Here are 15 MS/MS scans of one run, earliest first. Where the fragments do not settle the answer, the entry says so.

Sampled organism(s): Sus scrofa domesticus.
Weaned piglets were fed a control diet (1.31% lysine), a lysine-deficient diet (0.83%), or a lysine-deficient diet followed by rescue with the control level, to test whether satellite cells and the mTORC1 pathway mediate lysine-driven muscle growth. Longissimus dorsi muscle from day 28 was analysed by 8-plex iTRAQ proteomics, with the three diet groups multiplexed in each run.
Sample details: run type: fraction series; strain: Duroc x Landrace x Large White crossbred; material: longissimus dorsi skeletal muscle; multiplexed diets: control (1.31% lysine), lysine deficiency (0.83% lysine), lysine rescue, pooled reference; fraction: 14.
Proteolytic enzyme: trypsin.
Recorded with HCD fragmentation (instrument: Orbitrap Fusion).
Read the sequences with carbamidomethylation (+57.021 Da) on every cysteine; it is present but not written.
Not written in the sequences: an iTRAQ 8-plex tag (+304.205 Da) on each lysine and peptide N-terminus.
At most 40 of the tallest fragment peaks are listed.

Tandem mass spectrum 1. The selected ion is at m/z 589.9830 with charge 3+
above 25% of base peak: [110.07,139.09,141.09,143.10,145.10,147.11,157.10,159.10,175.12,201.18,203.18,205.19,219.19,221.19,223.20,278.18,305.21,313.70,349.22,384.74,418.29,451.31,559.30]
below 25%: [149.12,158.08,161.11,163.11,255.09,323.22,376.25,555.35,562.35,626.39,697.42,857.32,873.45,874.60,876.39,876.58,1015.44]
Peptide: IHAAACM(ox)NQK (confidence 99%)
What each peak is:
y1 451.31
b1 418.29
b2 555.35
b2^2 278.18
b3 626.39
b3^2 313.70
b4 697.42
b4^2 349.22
b5^2 384.74
y2-17 562.35
imm H 110.07

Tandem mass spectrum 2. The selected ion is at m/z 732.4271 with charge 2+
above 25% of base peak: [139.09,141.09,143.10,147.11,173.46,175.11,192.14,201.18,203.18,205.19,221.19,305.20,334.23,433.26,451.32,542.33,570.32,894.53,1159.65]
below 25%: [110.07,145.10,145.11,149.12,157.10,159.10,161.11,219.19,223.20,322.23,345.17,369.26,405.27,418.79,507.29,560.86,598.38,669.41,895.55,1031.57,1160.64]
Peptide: QHPQAFK (confidence 98%)
What each peak is:
y1 451.32
y2 598.38
y3 669.41
y5 894.53
y6 1031.57
b1 433.26
b2 570.32
a1 405.27
a2 542.33
imm H 110.07

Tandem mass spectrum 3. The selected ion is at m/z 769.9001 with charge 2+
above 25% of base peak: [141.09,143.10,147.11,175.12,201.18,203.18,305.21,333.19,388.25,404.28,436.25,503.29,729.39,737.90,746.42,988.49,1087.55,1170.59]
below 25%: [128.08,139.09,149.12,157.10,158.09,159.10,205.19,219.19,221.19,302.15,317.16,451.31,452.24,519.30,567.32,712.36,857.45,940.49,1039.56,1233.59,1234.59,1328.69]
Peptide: M(ox)VMQPEGLGTR (confidence 99%)
What each peak is:
y1 175.12
y3 333.19
y5 503.29
y7 729.39
y8 857.45
y9 988.49
y10 1087.55
b1 452.24
y1-17 158.09
y7-17 712.36
b4-64 746.42
precursor-64^2 737.90

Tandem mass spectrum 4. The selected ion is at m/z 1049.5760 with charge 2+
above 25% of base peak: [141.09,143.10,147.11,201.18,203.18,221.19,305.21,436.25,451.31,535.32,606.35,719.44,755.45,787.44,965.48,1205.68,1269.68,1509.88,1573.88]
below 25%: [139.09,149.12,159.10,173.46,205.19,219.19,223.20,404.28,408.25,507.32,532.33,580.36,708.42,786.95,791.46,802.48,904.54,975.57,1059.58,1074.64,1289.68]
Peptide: SSETQQPLNFKPN (confidence 30%); else RAGFAYRQTYEK (confidence 15%)
What each peak is for the first candidate:
b6 965.48
b9 1289.68

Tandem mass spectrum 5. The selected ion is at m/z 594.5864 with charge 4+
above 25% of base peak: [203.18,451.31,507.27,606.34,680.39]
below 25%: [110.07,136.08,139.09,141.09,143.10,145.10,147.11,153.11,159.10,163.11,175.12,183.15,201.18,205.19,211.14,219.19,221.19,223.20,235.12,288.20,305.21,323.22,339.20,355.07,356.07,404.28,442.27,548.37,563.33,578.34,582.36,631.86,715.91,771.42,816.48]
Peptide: SDVPIQAPHFKEELR picked at isotope +1 (confidence 98%)
What each peak is:
y1 175.12
y2 288.20
y6^2 563.33
y7^2 631.86
y8^2 680.39
y9^2 715.91
b2 507.27
b3 606.34
b5 816.48
y10-17^2 771.42
a3 578.34
internal-PI-28 183.15
internal-PI 211.14
internal-PH 235.12
internal-PIQ 339.20
imm H 110.07

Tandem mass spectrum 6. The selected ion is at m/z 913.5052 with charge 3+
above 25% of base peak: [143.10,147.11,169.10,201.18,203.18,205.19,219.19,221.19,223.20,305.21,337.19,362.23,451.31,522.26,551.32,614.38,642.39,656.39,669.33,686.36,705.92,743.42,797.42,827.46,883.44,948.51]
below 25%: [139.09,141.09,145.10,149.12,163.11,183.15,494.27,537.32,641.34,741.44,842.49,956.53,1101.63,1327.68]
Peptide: GCFKPIVAGDQNVEYK picked at isotope +1 (confidence 99%)
What each peak is:
y1 451.31
y2 614.38
y3 743.42
y4 842.49
y5 956.53
y9 1327.68
b1 362.23
b2 522.26
b3 669.33
b4 1101.63
b4^2 551.32
b6^2 656.39
b7^2 705.92
b8^2 741.44
b10^2 827.46
b12^2 948.51
a2 494.27
a3 641.34

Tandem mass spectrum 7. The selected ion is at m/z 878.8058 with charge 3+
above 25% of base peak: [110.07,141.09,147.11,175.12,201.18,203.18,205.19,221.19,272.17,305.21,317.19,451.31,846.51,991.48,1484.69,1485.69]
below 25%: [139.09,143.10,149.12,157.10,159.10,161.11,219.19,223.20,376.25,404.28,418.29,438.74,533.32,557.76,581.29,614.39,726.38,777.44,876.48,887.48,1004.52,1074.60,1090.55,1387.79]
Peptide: VSAENAAGVGEPSSPTVYYK (confidence 65%)
What each peak is:
y1 451.31
y2 614.39
y3 777.44
y6 1074.60
b1 404.28
b6 876.48
b8 1004.52

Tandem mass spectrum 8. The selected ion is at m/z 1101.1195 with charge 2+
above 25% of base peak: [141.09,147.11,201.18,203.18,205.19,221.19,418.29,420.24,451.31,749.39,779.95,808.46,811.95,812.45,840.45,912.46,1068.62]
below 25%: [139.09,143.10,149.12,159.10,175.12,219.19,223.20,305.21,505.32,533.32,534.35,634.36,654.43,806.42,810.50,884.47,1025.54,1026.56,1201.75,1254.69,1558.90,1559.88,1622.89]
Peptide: no reliable match

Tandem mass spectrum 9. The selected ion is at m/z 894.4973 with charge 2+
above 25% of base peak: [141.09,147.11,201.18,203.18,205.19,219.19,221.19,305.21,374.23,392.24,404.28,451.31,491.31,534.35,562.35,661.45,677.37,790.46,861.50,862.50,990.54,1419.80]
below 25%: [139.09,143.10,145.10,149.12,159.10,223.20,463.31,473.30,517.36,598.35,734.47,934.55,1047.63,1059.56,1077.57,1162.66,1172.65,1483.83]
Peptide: SVADLAESIM(ox)K (confidence 99%)
What each peak is:
y1 451.31
y2 598.35
b1 392.24
b2 491.31
b3 562.35
b4 677.37
b5 790.46
b6 861.50
b7 990.54
b8 1077.57
y4-64 734.47
y6-64 934.55
y7-64 1047.63
y8-64 1162.66
b2-18 473.30
b8-18 1059.56
b9-18 1172.65
a2 463.31
a3 534.35
precursor-64^2 862.50

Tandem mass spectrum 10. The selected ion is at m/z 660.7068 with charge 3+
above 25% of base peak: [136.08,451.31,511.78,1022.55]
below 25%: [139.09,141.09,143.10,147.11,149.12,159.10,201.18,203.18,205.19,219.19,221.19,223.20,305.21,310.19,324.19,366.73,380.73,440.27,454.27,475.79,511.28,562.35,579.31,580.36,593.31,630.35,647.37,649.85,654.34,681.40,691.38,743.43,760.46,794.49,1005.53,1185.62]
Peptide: RGELFDYLTEK picked at isotope +1 (confidence 99%)
What each peak is:
y1 451.31
y2 580.36
y3 681.40
y4 794.49
b3 647.37
b3^2 324.19
b4 760.46
b4^2 380.73
b5^2 454.27
b6 1022.55
b6^2 511.78
b7 1185.62
b7^2 593.31
b8^2 649.85
y2-18 562.35
b3-17 630.35
b4-17 743.43
b6-17 1005.53
b9-18^2 691.38
imm Y 136.08

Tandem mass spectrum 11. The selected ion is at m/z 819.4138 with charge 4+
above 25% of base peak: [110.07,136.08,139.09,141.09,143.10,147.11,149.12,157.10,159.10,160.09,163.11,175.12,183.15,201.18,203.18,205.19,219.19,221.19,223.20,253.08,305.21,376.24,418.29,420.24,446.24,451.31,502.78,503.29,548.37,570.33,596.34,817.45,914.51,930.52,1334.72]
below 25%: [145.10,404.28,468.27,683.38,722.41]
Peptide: GWEFMWNERLGYILTCPSNLGTGLR (confidence 55%)
What each peak is:
y1 175.12
y5 503.29
y8 817.45
y9 914.51
imm Y 136.08

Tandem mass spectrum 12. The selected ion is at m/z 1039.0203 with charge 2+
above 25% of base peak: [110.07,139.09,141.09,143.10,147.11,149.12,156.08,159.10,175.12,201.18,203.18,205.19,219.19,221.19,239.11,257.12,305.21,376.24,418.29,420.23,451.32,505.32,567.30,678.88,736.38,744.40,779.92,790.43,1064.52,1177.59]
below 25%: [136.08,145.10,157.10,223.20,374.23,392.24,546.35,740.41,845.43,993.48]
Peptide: FDKIEDMAMMTH (confidence 99%)
What each peak is:
y1 156.08
y2 257.12
b2 567.30
b6^2 678.88
b7^2 744.40
b8^2 779.92
b9^2 845.43
y2-18 239.11
imm H 110.07

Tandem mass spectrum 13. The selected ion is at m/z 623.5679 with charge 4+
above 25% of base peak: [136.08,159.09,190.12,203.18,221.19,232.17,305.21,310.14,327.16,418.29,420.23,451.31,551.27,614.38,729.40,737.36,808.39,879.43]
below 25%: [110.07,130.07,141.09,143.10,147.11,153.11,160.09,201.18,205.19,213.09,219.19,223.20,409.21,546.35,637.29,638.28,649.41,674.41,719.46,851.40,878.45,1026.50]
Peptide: N(deam)MWAAFPPDVGGNVDYK picked at isotope +1 (confidence 50%)
What each peak is:
y1 451.31
y2 614.38
y3 729.40
b1 420.23
b2 551.27
b3 737.36
b4 808.39
b5 879.43
b6 1026.50
internal-PD 213.09
internal-PPD 310.14
internal-PPDV 409.21
imm Y 136.08
imm W 159.09

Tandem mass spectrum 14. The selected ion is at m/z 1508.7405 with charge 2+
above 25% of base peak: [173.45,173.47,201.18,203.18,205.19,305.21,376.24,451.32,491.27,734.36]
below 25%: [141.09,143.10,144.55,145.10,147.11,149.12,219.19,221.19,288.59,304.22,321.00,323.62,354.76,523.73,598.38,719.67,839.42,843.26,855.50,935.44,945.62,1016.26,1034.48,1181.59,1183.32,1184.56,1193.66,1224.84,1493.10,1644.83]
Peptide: ADGAN(deam)SNVFSM(ox)FEQTQIQEFK (confidence 80%)
What each peak is:
y1 451.32
y2 598.38
y4 855.50
b1 376.24
b2 491.27
b5 734.36
b7 935.44
b8 1034.48
b9 1181.59
cleaved tag 305.21

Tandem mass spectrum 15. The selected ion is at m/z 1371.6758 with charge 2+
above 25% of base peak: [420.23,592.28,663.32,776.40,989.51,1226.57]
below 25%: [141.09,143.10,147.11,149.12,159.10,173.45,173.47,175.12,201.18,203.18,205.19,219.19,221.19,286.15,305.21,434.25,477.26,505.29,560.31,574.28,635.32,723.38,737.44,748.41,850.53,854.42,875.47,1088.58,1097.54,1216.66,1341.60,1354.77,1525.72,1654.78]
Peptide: DGDAIVNVQAIDEGWMYGTVQR picked at isotope +1 (confidence 99%)
What each peak is:
y1 175.12
y5 560.31
y6 723.38
y7 854.42
y9 1097.54
y10 1226.57
y11 1341.60
y13 1525.72
b1 420.23
b2 477.26
b3 592.28
b4 663.32
b5 776.40
b6 875.47
b7 989.51
b8 1088.58
b9 1216.66
y2-17 286.15
b3-18 574.28
a4 635.32
a5 748.41